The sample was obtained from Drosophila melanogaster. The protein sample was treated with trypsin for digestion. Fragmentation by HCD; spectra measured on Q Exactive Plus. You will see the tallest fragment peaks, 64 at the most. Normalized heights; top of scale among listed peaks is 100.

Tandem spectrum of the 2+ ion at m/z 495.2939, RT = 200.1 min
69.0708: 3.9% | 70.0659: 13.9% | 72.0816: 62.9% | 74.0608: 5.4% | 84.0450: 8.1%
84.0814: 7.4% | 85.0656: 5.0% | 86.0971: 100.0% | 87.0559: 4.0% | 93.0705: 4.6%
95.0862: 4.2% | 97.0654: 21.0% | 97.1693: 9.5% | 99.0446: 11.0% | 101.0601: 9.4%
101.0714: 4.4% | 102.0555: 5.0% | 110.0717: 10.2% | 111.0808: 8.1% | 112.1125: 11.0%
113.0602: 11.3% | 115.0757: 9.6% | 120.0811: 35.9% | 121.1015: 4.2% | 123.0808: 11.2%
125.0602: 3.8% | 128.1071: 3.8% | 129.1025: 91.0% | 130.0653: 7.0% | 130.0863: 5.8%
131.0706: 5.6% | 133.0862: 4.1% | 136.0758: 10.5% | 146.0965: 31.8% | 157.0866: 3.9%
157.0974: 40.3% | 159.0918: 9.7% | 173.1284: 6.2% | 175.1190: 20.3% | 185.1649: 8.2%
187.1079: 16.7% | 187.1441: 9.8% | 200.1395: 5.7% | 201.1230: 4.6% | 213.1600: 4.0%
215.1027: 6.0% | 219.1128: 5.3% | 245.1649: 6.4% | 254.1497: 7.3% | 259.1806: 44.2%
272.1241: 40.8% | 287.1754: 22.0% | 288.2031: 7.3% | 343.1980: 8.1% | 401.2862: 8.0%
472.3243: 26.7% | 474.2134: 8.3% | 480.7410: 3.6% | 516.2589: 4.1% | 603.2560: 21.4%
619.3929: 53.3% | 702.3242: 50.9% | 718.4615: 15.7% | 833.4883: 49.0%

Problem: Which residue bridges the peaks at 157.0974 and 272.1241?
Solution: The spacing of 115.0267 matches aspartate (D), whose residue mass is 115.0269.

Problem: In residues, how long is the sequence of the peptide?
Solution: Residues: 9.

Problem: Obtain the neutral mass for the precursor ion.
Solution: Applying (m/z − 1.00728) × 2 yields 988.573 Da.

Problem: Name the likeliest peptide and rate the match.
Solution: GVDVFALLR
Assignment confidence: high

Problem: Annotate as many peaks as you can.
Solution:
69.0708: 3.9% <?> | 70.0659: 13.9% <?> | 72.0816: 62.9% <imm V> | 74.0608: 5.4% <?> | 84.0450: 8.1% <?>
84.0814: 7.4% <?> | 85.0656: 5.0% <?> | 86.0971: 100.0% <imm L/I> | 87.0559: 4.0% <?> | 93.0705: 4.6% <?>
95.0862: 4.2% <?> | 97.0654: 21.0% <?> | 97.1693: 9.5% <?> | 99.0446: 11.0% <?> | 101.0601: 9.4% <?>
101.0714: 4.4% <?> | 102.0555: 5.0% <?> | 110.0717: 10.2% <?> | 111.0808: 8.1% <?> | 112.1125: 11.0% <?>
113.0602: 11.3% <?> | 115.0757: 9.6% <?> | 120.0811: 35.9% <imm F> | 121.1015: 4.2% <?> | 123.0808: 11.2% <?>
125.0602: 3.8% <?> | 128.1071: 3.8% <?> | 129.1025: 91.0% <a2> | 130.0653: 7.0% <?> | 130.0863: 5.8% <?>
131.0706: 5.6% <?> | 133.0862: 4.1% <?> | 136.0758: 10.5% <?> | 146.0965: 31.8% <?> | 157.0866: 3.9% <?>
157.0974: 40.3% <b2> | 159.0918: 9.7% <?> | 173.1284: 6.2% <?> | 175.1190: 20.3% <y1> | 185.1649: 8.2% <?>
187.1079: 16.7% <int. VD-CO> | 187.1441: 9.8% <?> | 200.1395: 5.7% <?> | 201.1230: 4.6% <?> | 213.1600: 4.0% <?>
215.1027: 6.0% <int. VD> | 219.1128: 5.3% <int. FA> | 245.1649: 6.4% <?> | 254.1497: 7.3% <?> | 259.1806: 44.2% <?>
272.1241: 40.8% <b3> | 287.1754: 22.0% <?> | 288.2031: 7.3% <y2> | 343.1980: 8.1% <?> | 401.2862: 8.0% <y3>
472.3243: 26.7% <y4> | 474.2134: 8.3% <?> | 480.7410: 3.6% <?> | 516.2589: 4.1% <?> | 603.2560: 21.4% <?>
619.3929: 53.3% <y5> | 702.3242: 50.9% <?> | 718.4615: 15.7% <y6> | 833.4883: 49.0% <y7>

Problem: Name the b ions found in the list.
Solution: b2 and b3.